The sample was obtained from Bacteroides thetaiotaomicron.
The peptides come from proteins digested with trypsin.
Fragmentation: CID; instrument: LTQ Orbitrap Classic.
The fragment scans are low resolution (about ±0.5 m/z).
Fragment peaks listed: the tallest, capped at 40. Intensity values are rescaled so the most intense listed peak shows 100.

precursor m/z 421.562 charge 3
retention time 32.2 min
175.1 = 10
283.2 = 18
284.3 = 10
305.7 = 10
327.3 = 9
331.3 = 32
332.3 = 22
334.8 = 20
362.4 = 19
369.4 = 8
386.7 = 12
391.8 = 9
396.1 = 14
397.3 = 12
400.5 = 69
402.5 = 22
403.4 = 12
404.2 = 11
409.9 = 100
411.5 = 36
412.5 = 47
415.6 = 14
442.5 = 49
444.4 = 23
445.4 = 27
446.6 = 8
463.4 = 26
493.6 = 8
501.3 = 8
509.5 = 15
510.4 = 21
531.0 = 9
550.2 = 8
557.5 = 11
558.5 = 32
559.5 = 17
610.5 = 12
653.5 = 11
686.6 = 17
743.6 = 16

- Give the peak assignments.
  442.5 [b4 or b8-H2O^2] | 411.5 [y7^2] | 445.4 [y4-H2O] | 463.4 [y4] | 362.4 [y3] | 610.5 [y5] | 653.5 [b6] | 305.7 [y5^2] | 327.3 [b6^2]

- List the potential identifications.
  KELAPNFTQSK (confidence 0.99)

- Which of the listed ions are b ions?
  b6.